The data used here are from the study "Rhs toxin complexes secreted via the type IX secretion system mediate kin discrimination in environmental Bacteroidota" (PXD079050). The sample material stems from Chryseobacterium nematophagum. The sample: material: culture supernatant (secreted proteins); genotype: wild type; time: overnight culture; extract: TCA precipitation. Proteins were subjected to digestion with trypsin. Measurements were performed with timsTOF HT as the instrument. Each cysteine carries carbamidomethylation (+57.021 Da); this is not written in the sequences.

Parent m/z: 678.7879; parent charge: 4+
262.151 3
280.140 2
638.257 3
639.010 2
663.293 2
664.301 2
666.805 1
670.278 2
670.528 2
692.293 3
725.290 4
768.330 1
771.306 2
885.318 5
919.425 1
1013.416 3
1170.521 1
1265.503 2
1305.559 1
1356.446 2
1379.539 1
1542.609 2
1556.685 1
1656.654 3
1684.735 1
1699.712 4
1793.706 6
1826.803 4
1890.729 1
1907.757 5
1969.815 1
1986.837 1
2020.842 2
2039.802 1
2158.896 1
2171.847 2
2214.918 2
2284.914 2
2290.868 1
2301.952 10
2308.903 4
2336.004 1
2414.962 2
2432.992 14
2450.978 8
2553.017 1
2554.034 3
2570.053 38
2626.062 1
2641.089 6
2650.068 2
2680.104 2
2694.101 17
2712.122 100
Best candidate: AAHMSGHLNHNYNHDKCSCTDSR
Certainty: almost certain
Modifications: only the fixed ones | Elemental formula: C107H162N40O38S3 | Theoretical neutral mass: 2711.1136 Da | Mass error: +3.3 ppm | Observed mass: 2711.122 Da
Peaks accounted for: y(2) at 262.151, b(3) at 280.140, y(5) at 638.257, a(7) at 664.301, b(7) at 692.293, y(6) at 725.290, y(7) at 885.318, b(9) at 919.425, y(8) at 1013.416, b(11) at 1170.521, y(10) at 1265.503, y(11) at 1379.539, y(12) at 1542.609, y(13) at 1656.654, b(15) at 1699.712, y(14) at 1793.706, y(15)-NH3 at 1890.729, y(15) at 1907.757, b(17)-H2O at 1969.815, y(16) at 2020.842, y(18) at 2214.918, y(19)-NH3 at 2284.914, y(19) at 2301.952, y(20)-H2O at 2414.962, y(20) at 2432.992, b(21) at 2450.978, y(21)-NH3 at 2553.017, y(21)-NH3 iso1 at 2554.034, y(21) at 2570.053, y(22) at 2641.089, p at 2712.122